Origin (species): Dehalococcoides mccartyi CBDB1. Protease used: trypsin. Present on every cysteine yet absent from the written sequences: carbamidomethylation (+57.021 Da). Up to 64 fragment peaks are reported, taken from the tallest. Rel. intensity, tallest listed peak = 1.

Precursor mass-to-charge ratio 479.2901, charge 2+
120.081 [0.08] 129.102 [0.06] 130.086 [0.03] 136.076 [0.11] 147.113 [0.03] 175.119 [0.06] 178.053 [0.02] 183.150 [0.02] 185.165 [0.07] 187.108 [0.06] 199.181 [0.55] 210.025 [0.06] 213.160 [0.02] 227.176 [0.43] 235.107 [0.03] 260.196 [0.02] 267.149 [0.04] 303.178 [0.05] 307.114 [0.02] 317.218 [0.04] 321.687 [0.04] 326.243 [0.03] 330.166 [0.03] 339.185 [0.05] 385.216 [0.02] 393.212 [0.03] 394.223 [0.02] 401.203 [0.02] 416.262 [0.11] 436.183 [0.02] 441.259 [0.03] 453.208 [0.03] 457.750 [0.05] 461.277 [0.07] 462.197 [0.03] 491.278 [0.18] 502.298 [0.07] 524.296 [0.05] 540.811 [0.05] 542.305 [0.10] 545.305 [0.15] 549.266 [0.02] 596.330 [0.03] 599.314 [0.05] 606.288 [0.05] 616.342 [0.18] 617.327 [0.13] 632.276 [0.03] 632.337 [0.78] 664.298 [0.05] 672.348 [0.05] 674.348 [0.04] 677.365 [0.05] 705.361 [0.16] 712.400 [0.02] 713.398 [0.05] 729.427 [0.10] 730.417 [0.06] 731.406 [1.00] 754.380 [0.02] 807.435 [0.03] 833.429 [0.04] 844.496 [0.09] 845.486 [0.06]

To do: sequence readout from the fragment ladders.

Precursor (2+) at m/z 479.2901: neutral mass 956.566 Da.

y series read C-terminus first; origin at water plus a proton (19.018):
y1 175.119: +156.101 = R
y? 303.178: +128.059 = a gap, perhaps Q, or A + G
y? 416.262: +113.084 = L/I
y? 545.305: +129.043 = E
y? 632.337: +87.032 = S
y? 731.406: +99.069 = V
y? 844.496: +113.090 = L/I
What is left from the last y ion to MH+: 113.08 = L/I

b series, N-terminal end first, starting from the mass of a proton (1.007):
b2 227.176: +226.169 = a gap consistent with L/I + L/I
b3 326.243: +99.067 = V

Result: LLVSEL{128.059}R, incomplete where a mass is shown. Mass does not tell L from I, so L stands for either.

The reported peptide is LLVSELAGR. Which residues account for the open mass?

128.059 Da is AG, whose residues add up to 128.059.
Whole peptide: calculated 956.565 Da, measured 956.566.

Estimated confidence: confident
What each peak is: 175.119 y1, 185.165 internal LV-CO, 187.108 internal VS, 199.181 a2, 213.160 internal LV, 227.176 b2, 303.178 y3, 326.243 b3, 330.166 internal SEL, 401.203 internal SELA, 416.262 y4, 545.305 y5, 632.337 y6, 713.398 y7-H2O, 731.406 y7, 844.496 y8
Probable co-eluting peptide: GKEFSGVLNGQGLK, charge 3, m/z 478.60; its peaks: 147.113 y1, 260.196 y2, 317.218 y3, 502.298 y5, 549.266 b5, 606.288 b6, 616.342 y6, 705.361 b7, 729.427 y7